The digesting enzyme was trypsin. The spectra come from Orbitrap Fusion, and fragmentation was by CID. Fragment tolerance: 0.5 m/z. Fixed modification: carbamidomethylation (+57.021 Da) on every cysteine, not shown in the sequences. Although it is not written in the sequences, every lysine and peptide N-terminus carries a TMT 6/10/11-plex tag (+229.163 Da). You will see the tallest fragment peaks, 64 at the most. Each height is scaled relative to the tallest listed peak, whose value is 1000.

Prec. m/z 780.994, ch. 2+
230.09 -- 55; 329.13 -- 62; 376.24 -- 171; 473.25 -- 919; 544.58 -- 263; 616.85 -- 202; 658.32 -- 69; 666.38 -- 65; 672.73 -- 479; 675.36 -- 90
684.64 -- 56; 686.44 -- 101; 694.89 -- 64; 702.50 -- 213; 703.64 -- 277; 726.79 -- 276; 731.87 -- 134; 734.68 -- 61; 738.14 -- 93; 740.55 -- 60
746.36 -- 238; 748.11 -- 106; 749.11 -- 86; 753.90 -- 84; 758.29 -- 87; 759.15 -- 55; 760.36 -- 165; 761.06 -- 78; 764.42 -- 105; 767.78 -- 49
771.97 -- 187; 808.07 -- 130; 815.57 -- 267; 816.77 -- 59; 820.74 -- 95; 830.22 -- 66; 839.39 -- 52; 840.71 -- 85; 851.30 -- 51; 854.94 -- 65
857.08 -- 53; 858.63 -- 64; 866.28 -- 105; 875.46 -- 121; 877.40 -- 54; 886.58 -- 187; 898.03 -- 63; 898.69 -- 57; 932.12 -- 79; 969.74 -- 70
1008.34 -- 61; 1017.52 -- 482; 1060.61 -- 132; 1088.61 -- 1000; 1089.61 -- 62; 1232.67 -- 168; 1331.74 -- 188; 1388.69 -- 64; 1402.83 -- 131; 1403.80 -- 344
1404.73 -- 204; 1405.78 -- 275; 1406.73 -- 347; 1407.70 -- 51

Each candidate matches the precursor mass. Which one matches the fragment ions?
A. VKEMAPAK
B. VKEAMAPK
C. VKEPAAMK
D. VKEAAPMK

B, namely VKEAMAPK. Matches among the b and y ions: 10 for A, 14 for B, 8 for C and 10 for D.

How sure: 99%
Ion assignments:
1088.61,b6
473.25,y2
1017.52,b5
815.57,b3
746.36,y5
616.85,y7 2+
771.97,parent-H2O 2+
886.58,b4
376.24,y1
1232.67,y7
1060.61,a6
875.46,y6
686.44,b2
675.36,y4
858.63,a4
1089.61,b6 iso1
329.13,b1
816.77,b3 iso1